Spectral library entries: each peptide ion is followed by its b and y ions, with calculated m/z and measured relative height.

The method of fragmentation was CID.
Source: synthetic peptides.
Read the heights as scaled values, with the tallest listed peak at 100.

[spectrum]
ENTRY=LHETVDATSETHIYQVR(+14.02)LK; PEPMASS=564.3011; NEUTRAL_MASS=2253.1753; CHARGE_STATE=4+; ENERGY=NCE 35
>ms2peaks
pk 215.66 1 [y3^2], pk 251.15 14 [b2], pk 311.87 2 [y7^3],
pk 329.22 2 [y5^2], pk 348.17 5 [b6^2], pk 357.55 1 [y8^3],
pk 380.19 4 [b3], pk 383.69 9 [b7^2], pk 391.24 3 [y9^3],
pk 410.76 9 [y6^2], pk 430.31 3 [y3], pk 434.21 11 [b8^2],
pk 441.21 2 [b12^3], pk 463.26 21 [y11^3], pk 467.30 5 [y7^2],
pk 477.73 2 [b9^2], pk 478.90 2 [b13^3], pk 481.24 9 [b4],
pk 496.94 28 [y12^3], pk 520.62 14 [y13^3], pk 529.38 7 [y4],
pk 533.25 5 [b14^3], pk 535.83 38 [y8^2], pk 542.25 40 [b10^2],
pk 575.94 9 [b15^3], pk 580.31 11 [b5], pk 586.35 17 [y9^2],
pk 591.99 5 [y15^3], pk 592.78 30 [b11^2], pk 625.67 5 [y16^3],
pk 650.87 31 [y10^2], pk 657.44 11 [y5], pk 661.30 5 [b12^2],
pk 665.67 3 [b17^3], pk 668.68 15 [y17^3], pk 694.39 100 [y11^2],
pk 695.34 21 [b6], pk 703.36 4 [b18^3], pk 714.37 4 [y18^3],
pk 717.85 5 [b13^2], pk 744.91 50 [y12^2], pk 766.37 15 [b7],
pk 780.43 21 [y13^2], pk 799.38 1 [b14^2], pk 820.50 5 [y6],
pk 837.94 23 [y14^2], pk 867.42 5 [b8], pk 887.48 3 [y15^2],
pk 933.59 1 [y7], pk 938.00 1 [y16^2], pk 954.45 2 [b9]

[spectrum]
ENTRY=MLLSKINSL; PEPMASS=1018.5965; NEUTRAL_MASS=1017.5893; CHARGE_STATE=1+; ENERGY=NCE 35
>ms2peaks
pk 358.22 7 [b3], pk 445.25 15 [b4], pk 573.34 28 [b5],
pk 574.36 14 [y5], pk 661.39 28 [y6], pk 686.43 100 [b6],
pk 774.47 21 [y7], pk 800.47 47 [b7], pk 887.50 61 [b8]

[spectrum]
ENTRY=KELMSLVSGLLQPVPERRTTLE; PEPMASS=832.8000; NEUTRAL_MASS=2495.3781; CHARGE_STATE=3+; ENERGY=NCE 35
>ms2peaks
pk 258.14 2 [b2], pk 371.23 3 [b3], pk 388.22 7 [y6^2],
pk 501.27 1 [y8^2], pk 502.27 4 [b4], pk 589.30 3 [b5],
pk 599.33 7 [y10^2], pk 619.34 1 [y5], pk 663.36 3 [y11^2],
pk 702.39 8 [b6], pk 719.90 6 [y12^2], pk 748.43 2 [b14^2],
pk 775.44 8 [y6], pk 776.45 8 [y13^2], pk 796.96 2 [b15^2],
pk 801.45 9 [b7], pk 804.96 28 [y14^2], pk 848.47 52 [y15^2],
pk 888.49 4 [b8], pk 898.01 67 [y16^2], pk 945.51 2 [b9],
pk 954.55 36 [y17^2], pk 998.07 90 [y18^2], pk 1001.54 2 [y8],
pk 1058.59 2 [b10], pk 1063.59 62 [y19^2], pk 1118.63 3 [b20^2],
pk 1120.13 100 [y20^2], pk 1171.68 2 [b11], pk 1175.17 3 [b21^2],
pk 1184.65 93 [y21^2], pk 1197.66 2 [y10], pk 1299.73 2 [b12]

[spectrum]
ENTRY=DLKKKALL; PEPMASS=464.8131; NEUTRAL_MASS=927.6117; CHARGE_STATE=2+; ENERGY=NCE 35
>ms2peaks
pk 229.12 3 [b2], pk 245.19 3 [y2], pk 342.72 9 [b6^2],
pk 350.76 24 [y6^2], pk 399.27 33 [b7^2], pk 407.30 100 [y7^2],
pk 444.32 6 [y4], pk 485.31 1 [b4], pk 572.41 19 [y5],
pk 613.40 2 [b5], pk 684.44 3 [b6], pk 700.51 12 [y6],
pk 797.52 2 [b7]

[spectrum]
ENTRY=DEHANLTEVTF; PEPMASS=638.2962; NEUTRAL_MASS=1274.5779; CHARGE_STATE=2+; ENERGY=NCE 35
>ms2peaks
pk 267.13 26 [y2], pk 284.11 4 [b5^2], pk 366.20 5 [y3],
pk 453.17 1 [b4], pk 455.70 14 [b8^2], pk 495.24 4 [y4],
pk 505.23 25 [b9^2], pk 516.26 3 [y9^2], pk 555.76 100 [b10^2],
pk 567.22 4 [b5], pk 580.78 2 [y10^2], pk 596.29 7 [y5],
pk 680.30 8 [b6], pk 709.38 2 [y6], pk 781.35 5 [b7],
pk 823.42 2 [y7], pk 910.39 15 [b8], pk 1009.46 52 [b9],
pk 1110.51 12 [b10]

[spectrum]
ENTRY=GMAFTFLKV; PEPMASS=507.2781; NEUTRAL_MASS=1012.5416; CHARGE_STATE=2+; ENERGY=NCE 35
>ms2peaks
pk 189.07 15 [b2], pk 246.18 31 [y2], pk 260.11 14 [b3],
pk 359.27 7 [y3], pk 407.17 30 [b4], pk 413.25 8 [y7^2],
pk 448.74 100 [b8^2], pk 478.77 3 [y8^2], pk 607.38 22 [y5],
pk 655.29 8 [b6], pk 754.45 25 [y6], pk 768.37 64 [b7],
pk 825.49 51 [y7], pk 896.47 57 [b8]

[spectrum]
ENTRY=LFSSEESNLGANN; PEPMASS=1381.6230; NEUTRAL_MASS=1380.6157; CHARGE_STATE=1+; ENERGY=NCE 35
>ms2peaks
pk 602.29 8 [y6], pk 689.32 11 [y7], pk 693.31 7 [b6],
pk 780.34 5 [b7], pk 818.36 3 [y8], pk 894.38 14 [b8],
pk 947.41 3 [y9], pk 1007.47 100 [b9], pk 1034.44 5 [y10],
pk 1064.49 16 [b10], pk 1121.47 10 [y11], pk 1135.53 56 [b11],
pk 1249.57 54 [b12]

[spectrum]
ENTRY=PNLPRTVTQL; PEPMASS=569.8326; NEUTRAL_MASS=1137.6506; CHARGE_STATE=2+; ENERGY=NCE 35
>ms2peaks
pk 212.10 36 [b2], pk 260.16 5 [y2], pk 325.19 45 [b3],
pk 340.20 3 [b6^2], pk 361.21 6 [y3], pk 389.73 1 [b7^2],
pk 407.74 3 [y7^2], pk 422.24 4 [b4], pk 440.26 9 [b8^2],
pk 464.28 3 [y8^2], pk 504.29 100 [b9^2], pk 561.32 58 [y5],
pk 578.34 5 [b5], pk 679.39 2 [b6], pk 717.43 1 [y6],
pk 778.46 25 [b7], pk 814.48 98 [y7], pk 879.50 24 [b8],
pk 927.56 25 [y8], pk 1007.56 7 [b9], pk 1041.61 4 [y9]